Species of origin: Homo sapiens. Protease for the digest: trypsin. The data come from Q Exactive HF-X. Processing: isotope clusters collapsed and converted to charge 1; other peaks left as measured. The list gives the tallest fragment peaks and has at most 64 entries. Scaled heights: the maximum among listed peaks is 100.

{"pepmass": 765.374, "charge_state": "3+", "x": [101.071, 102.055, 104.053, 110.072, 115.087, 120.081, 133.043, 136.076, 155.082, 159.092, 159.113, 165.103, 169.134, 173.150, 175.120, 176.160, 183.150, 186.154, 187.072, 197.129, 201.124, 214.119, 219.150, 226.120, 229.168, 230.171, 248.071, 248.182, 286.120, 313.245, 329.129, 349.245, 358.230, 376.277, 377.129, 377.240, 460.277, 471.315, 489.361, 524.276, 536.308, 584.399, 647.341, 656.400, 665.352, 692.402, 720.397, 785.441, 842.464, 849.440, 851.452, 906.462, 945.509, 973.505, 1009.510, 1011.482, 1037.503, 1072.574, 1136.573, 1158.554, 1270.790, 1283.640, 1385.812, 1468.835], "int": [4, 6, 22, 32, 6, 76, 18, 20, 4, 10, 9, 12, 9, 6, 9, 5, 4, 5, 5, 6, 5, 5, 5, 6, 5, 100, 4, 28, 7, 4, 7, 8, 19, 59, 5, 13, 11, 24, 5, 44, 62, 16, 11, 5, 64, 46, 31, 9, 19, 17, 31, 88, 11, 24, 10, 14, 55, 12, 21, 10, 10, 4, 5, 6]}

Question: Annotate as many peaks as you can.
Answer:
102.06,Imm-E
104.05,Imm-M
120.08,Imm-F
133.04,Imm-C(cam)
169.13,int(PV-CO)
187.07,int(EG)
197.13,int(PV)
230.17,intact tag
248.07,int(C[+57.0215]S)
349.25,a1
376.28,y1
377.24,b1
460.28,b2-CH4SO
524.28,b2
536.31,y2
647.34,y3-H2O
656.40,b4-CH4SO
665.35,y3
692.40,a4
720.40,b4
785.44,b5-CH4SO
842.46,b6-CH4SO
849.44,b5
851.45,y5
906.46,b6
973.51,b7-CH4SO
1009.51,a7
1011.48,y6
1037.50,b7
1072.57,b8-CH4SO
1136.57,b8
1158.55,y7
1283.64,b9

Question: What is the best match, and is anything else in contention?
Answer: [+229.1629]-FM[+15.9949]PVEGMVFC[+57.0215]SVEC[+57.0215]K[+229.1629] 99%